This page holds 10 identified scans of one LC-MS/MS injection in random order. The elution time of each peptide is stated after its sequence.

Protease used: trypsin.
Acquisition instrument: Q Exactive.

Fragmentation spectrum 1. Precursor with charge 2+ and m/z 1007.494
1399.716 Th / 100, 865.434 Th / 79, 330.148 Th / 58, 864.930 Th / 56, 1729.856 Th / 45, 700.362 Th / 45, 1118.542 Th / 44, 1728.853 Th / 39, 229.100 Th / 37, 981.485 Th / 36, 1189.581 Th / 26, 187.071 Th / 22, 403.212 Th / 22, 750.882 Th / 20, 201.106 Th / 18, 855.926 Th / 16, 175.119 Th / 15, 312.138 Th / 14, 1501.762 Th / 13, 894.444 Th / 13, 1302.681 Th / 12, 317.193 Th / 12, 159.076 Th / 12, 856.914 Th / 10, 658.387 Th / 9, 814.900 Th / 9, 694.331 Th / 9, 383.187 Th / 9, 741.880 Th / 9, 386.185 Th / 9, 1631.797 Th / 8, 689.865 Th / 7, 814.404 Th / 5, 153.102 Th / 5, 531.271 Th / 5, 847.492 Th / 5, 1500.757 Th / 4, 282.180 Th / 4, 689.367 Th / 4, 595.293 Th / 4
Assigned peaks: 175.119 y1, 403.212 y3, 531.271 y4, 694.331 y5, 894.444 y7, 981.485 y8, 1118.542 y9, 1189.581 y10, 595.293 y10++, 1399.716 y12, 700.362 y12++, 1500.757 y13, 750.882 y13++, 1631.797 y14, 1728.853 y15, 864.930 y15++, 187.071 b2, 386.185 y3-NH3, 741.880 y13-H2O++, 855.926 y15-H2O++, 159.076 a2, 201.106 internal PM-CO, 229.100 internal PM, 282.180 internal PIA, 312.138 internal PMT-H2O, 330.148 internal PMT, 865.434 y15++ M+1, 1729.856 y15 M+1
Suggested sequence: DAVPMTPIAHSTVYQPMR (99%)
Recorded at 30.9 min

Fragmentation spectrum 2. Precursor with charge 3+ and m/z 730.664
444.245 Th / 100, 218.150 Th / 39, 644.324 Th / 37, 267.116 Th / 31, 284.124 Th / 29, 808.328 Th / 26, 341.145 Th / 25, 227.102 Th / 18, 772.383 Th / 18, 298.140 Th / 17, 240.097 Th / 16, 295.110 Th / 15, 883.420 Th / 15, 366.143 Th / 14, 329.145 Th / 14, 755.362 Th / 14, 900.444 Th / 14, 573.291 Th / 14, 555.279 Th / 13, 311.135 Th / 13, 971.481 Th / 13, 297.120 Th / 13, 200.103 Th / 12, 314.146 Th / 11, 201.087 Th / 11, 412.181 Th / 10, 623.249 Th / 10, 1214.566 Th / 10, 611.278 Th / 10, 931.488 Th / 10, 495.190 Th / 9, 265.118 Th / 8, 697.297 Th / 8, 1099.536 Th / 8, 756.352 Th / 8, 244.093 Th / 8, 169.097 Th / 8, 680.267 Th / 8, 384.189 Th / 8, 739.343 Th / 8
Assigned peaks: 218.150 y2, 444.245 y4, 573.291 y5, 644.324 y6, 772.383 y7, 900.444 y8, 971.481 y9, 1099.536 y11, 1214.566 y12, 295.110 b2, 366.143 b3, 495.190 b4, 623.249 b5, 680.267 b6, 808.328 b7, 555.279 y5-H2O, 755.362 y7-NH3, 883.420 y8-NH3, 267.116 a2, 169.097 internal PA, 200.103 internal AQ, 201.087 internal AE, 227.102 internal EP, 244.093 internal ADG, 284.124 internal PAD, 298.140 internal AEP, 311.135 internal AEQ-H2O, 314.146 internal QGQ, 329.145 internal AEQ, 341.145 internal PADG, 412.181 internal QPAD
Suggested sequence: MYAEQGQPADGAAQQAEPEAK (99%)
Recorded at 18.8 min

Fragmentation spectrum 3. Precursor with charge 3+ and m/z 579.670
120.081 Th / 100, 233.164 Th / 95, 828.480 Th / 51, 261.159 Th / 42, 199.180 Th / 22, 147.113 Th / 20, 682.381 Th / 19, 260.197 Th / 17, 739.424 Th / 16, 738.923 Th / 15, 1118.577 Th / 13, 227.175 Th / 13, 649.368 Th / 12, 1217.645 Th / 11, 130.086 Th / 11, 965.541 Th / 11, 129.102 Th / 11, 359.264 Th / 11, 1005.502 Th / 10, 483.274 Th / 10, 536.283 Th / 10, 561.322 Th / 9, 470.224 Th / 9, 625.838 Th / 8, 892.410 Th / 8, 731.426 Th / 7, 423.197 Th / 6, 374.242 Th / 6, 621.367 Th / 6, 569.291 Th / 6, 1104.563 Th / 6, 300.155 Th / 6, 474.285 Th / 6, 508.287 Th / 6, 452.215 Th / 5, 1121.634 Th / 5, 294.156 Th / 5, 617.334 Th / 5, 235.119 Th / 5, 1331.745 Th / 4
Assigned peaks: 147.113 y1, 260.197 y2, 359.264 y3, 731.426 y7, 828.480 y8, 965.541 y9, 483.274 y9++, 1121.634 y11, 561.322 y11++, 625.838 y12++, 682.381 y13++, 738.923 y14++, 261.159 b2, 374.242 b3, 129.102 y1-H2O, 130.086 y1-NH3, 233.164 a2, 199.180 internal LL-CO, 227.175 internal LL, 235.119 internal HP, 294.156 internal GVH, 300.155 internal LEG, 423.197 internal EGVH, 470.224 internal PSAVD, 569.291 internal PSAVDV, 120.081 immonium F, 739.424 y14++ M+1
Suggested sequence: FLLLEGVHPSAVDVLK (99%)
Recorded at 47.3 min

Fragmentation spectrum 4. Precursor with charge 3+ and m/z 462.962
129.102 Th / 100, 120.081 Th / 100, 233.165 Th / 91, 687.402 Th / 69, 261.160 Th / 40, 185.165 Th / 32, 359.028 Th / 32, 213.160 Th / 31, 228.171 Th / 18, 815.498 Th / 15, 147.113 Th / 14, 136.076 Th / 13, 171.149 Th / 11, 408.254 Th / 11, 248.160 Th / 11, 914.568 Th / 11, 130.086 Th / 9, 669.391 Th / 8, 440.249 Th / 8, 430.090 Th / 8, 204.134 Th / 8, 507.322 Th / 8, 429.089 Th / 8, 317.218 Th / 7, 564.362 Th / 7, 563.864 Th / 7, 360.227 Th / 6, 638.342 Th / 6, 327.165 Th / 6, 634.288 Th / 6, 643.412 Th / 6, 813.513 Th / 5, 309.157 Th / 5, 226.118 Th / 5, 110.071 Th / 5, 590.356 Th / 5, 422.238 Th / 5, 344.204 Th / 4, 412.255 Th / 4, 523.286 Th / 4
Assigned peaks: 147.113 y1, 248.160 y2, 590.356 y6, 687.402 y7, 344.204 y7++, 815.498 y8, 408.254 y8++, 914.568 y9, 507.322 y10++, 563.864 y11++, 261.160 b2, 129.102 y1-H2O, 130.086 y1-NH3, 669.391 y7-H2O, 233.165 a2, 185.165 internal IV-CO, 213.160 internal IV, 226.118 internal PGA, 228.171 internal VK, 327.165 internal PGAT, 360.227 internal FIV, 440.249 internal PGATL, 120.081 immonium F, 564.362 y11++ M+1
Suggested sequence: LFIVVKPGATLTK (99%)
Recorded at 31.7 min

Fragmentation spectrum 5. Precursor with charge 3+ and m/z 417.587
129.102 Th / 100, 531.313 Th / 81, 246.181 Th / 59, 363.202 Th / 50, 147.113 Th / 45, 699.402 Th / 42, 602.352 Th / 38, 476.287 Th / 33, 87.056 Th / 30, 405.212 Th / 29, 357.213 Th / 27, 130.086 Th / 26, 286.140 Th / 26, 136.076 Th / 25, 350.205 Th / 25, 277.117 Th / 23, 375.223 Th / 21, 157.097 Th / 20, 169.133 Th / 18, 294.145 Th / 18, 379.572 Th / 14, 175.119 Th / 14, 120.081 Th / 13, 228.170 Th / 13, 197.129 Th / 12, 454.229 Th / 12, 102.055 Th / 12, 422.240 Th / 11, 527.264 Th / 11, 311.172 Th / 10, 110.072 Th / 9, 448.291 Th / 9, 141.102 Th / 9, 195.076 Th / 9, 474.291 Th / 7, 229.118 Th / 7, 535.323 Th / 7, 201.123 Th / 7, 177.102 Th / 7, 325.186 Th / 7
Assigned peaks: 147.113 y1, 246.181 y2, 375.223 y3, 474.291 y4, 531.313 y5, 602.352 y6, 699.402 y7, 350.205 y7++, 379.572 y11+++, 311.172 b3, 129.102 y1-H2O, 130.086 y1-NH3, 228.170 y2-H2O, 357.213 y3-H2O, 195.076 b2-NH3, 294.145 b3-NH3, 422.240 b4-NH3, 535.323 b5-NH3, 87.056 a1, 157.097 internal GV, 169.133 internal PV-CO, 197.129 internal PV, 201.123 internal VE-CO, 229.118 internal VE, 286.140 internal GVE, 325.186 internal PAGV, 454.229 internal PAGVE, 102.055 immonium E
Suggested sequence: NPVKLPAGVEVK (99%)
Recorded at 23.4 min

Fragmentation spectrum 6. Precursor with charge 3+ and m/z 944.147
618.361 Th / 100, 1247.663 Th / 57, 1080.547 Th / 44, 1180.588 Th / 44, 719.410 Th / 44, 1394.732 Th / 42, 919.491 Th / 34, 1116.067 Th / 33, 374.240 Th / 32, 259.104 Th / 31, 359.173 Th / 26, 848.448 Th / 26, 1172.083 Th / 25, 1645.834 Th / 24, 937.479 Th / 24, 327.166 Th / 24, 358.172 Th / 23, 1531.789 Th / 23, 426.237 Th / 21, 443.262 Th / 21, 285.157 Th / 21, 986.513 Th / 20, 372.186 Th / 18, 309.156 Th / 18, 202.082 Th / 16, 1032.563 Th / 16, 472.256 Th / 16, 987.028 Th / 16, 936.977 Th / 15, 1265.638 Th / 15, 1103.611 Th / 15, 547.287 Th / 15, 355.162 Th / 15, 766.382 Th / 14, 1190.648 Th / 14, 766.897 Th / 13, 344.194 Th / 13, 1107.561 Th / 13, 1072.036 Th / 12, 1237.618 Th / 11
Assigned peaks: 374.240 y4, 618.361 y6, 719.410 y7, 848.448 y8, 919.491 y9, 1032.563 y10, 1103.611 y11, 1190.648 y12, 1247.663 y13, 1394.732 y14, 1531.789 y15, 1645.834 y16, 936.977 y18++, 986.513 y19++, 1080.547 y21++, 1116.067 y22++, 1180.588 y23++, 1265.638 y25++, 358.172 b4, 1072.036 y21-NH3++, 1107.561 y22-NH3++, 1172.083 y23-NH3++, 202.082 internal SN, 259.104 internal SNG, 285.157 internal NGL, 359.173 internal AGMV, 372.186 internal SNGL, 472.256 internal PFGGI, 937.479 y18++ M+1
Suggested sequence: VSNGLEAGMVNINHFGSALAETPFGGIK (99%)
Recorded at 55.0 min

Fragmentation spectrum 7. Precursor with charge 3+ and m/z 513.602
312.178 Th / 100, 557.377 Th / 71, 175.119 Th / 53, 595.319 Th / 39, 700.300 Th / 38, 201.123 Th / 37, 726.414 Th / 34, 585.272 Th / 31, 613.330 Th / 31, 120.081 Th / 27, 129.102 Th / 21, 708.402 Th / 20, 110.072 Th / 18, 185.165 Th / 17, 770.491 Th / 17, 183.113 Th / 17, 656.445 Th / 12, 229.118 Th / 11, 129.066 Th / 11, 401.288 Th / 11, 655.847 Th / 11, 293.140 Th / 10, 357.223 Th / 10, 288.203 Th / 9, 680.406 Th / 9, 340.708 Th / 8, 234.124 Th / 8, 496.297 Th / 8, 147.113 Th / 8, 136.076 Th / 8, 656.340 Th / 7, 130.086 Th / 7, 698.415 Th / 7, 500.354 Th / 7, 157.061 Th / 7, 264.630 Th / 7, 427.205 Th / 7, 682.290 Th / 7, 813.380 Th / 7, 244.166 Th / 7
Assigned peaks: 175.119 y1, 312.178 y2, 427.205 y3, 264.630 y4++, 585.272 y5, 293.140 y5++, 700.300 y6, 813.380 y7, 655.847 y11++, 229.118 b2, 613.330 b5, 726.414 b6, 682.290 y6-H2O, 595.319 b5-H2O, 708.402 b6-H2O, 201.123 a2, 698.415 a6, 110.072 immonium H
Suggested sequence: EVIRDILDGTDHR (99%)
Probable co-eluting peptide: AGENVGVLLR, 2+, precursor 514.30. Ions: 129.066 b2, 288.203 y2, 401.288 y3, 500.354 y4, 557.377 y5, 656.445 y6, 770.491 y7
Recorded at 27.4 min

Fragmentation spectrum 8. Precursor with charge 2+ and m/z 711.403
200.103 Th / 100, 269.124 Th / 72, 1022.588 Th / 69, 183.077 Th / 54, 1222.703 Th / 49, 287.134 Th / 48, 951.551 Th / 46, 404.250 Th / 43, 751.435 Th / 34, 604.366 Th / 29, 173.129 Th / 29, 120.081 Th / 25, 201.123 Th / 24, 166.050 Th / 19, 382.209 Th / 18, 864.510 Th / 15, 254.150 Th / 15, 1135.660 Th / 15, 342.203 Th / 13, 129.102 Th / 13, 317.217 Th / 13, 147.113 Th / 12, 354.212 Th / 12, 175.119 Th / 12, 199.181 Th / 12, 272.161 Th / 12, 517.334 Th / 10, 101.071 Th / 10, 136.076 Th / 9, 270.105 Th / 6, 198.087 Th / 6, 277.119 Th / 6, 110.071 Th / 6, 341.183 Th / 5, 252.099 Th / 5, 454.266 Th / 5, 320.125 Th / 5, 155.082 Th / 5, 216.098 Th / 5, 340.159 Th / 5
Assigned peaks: 147.113 y1, 317.217 y3, 404.250 y4, 517.334 y5, 604.366 y6, 751.435 y7, 864.510 y8, 951.551 y9, 1022.588 y10, 1222.703 y12, 200.103 b2, 287.134 b3, 129.102 y1-H2O, 183.077 b2-NH3, 269.124 b3-H2O, 270.105 b3-NH3, 382.209 b4-H2O, 173.129 internal SI-CO, 198.087 internal QS-H2O, 201.123 internal SI, 216.098 internal QS, 254.150 internal SIA-H2O, 272.161 internal SIA, 101.071 immonium Q, 120.081 immonium F
Suggested sequence: AQSIASIFSLSGLK (99%)
Recorded at 53.0 min

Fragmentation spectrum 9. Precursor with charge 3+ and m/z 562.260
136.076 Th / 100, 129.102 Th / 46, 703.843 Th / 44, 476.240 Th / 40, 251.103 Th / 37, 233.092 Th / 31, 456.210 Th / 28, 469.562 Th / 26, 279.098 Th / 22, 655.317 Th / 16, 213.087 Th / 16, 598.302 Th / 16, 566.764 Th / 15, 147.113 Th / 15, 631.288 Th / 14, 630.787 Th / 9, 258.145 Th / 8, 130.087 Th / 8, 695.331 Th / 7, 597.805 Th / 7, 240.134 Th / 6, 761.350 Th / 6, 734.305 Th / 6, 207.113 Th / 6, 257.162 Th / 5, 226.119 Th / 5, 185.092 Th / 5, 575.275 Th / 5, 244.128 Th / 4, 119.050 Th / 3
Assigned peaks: 147.113 y1, 476.240 y7++, 597.805 y9++, 655.317 y10++, 703.843 y11++, 469.562 y11+++, 761.350 y12++, 279.098 b2, 734.305 b6, 129.102 y1-H2O, 130.087 y1-NH3, 257.162 y2-H2O, 258.145 y2-NH3, 695.331 y11-NH3++, 631.288 b10-H2O++, 251.103 a2, 185.092 internal DP-CO, 213.087 internal DP, 244.128 internal DK, 456.210 internal DPDK, 136.076 immonium Y
Suggested sequence: YDPDKDERPYMQK (99%)
Recorded at 17.6 min

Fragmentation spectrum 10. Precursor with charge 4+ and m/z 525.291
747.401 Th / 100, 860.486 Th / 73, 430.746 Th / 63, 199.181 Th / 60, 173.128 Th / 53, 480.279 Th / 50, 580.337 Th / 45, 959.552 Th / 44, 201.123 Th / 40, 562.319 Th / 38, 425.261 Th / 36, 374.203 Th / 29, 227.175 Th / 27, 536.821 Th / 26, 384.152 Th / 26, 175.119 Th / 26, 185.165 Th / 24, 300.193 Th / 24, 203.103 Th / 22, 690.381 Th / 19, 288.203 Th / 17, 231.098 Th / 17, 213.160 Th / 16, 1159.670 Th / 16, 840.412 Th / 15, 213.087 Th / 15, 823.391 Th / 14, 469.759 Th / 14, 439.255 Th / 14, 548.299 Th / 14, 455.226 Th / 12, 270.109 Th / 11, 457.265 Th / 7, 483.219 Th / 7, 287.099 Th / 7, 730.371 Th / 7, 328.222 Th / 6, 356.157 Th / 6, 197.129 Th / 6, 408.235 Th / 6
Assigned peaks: 175.119 y1, 288.203 y2, 425.261 y3, 562.319 y4, 690.381 y5, 747.401 y6, 374.203 y6++, 860.486 y7, 430.746 y7++, 959.552 y8, 480.279 y8++, 536.821 y9++, 1159.670 y10, 580.337 y10++, 227.175 b2, 328.222 b3, 457.265 b4, 840.412 b8, 408.235 y3-NH3, 730.371 y6-NH3, 439.255 b4-H2O, 199.181 a2, 173.128 internal SI-CO, 185.165 internal IV-CO, 201.123 internal SI, 203.103 internal TE-CO, 213.087 internal PD, 213.160 internal IV, 231.098 internal TE, 270.109 internal PDG, 287.099 internal DGN, 300.193 internal VSI, 384.152 internal PDGN, 483.219 internal PDGNV
Suggested sequence: LLTEPDGNVSIVLGQHHIR (99%)
Recorded at 32.1 min